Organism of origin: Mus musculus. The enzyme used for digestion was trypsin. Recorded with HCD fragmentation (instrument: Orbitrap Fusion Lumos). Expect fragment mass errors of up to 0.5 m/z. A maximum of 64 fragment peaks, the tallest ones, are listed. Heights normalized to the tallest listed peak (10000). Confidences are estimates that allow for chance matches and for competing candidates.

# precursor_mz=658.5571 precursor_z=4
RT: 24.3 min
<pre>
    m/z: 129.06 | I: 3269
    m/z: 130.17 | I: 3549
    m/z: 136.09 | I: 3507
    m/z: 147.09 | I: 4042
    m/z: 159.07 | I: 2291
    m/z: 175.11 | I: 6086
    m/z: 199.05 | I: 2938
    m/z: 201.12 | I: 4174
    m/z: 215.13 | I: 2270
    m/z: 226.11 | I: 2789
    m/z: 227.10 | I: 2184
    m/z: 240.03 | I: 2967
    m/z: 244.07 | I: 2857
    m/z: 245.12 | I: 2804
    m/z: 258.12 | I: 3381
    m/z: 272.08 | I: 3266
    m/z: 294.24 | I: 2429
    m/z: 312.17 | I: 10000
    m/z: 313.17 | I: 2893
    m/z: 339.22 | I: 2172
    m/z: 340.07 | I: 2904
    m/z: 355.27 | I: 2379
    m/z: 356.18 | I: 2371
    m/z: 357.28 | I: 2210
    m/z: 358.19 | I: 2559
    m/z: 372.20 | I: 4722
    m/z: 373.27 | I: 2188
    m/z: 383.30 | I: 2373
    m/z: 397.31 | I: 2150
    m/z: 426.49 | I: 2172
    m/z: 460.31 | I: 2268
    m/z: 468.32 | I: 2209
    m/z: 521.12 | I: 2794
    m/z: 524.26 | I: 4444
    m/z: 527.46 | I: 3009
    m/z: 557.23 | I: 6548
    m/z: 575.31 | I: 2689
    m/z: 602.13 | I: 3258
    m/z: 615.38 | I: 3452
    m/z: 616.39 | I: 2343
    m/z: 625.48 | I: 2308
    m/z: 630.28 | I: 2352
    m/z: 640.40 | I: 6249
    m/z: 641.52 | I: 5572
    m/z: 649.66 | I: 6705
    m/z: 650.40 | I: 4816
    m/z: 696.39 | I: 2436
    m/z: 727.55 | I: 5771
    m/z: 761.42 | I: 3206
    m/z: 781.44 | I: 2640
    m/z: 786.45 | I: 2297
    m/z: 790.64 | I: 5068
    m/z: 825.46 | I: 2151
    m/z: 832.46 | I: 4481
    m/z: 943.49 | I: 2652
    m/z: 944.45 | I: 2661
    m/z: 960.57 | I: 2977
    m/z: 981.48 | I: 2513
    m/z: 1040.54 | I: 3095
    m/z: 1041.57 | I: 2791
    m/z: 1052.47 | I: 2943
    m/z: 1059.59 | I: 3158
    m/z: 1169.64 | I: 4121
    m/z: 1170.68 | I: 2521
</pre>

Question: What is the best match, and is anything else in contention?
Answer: {"WQHEEAAEAPTLVEGSAEATPDHR": "confident, 99%"}

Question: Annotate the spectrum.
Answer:
- 312.17: y2
- 175.11: y1
- 727.55: y21(3+)
- 790.64: y15(2+)
- 524.26: y4
- 1169.64: y11
- 1040.54: y10
- 527.46: y15(3+)
- 1052.47: b9
- 575.31: b10(2+)
- 781.44: b6 or y15-H2O(2+)
- 1170.68: y11+i
- 981.48: b8
- 696.39: y6
- 294.24: y2-H2O
- 159.07: immonium W
- 825.46: y7

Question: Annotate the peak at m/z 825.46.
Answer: That peak, m/z 825.46, is y7: the last 7 residues (EATPDHR), charge 1+.

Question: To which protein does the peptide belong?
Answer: Dystrophin-related protein 2 (Drp2, Q05AA6), residues 808 to 831.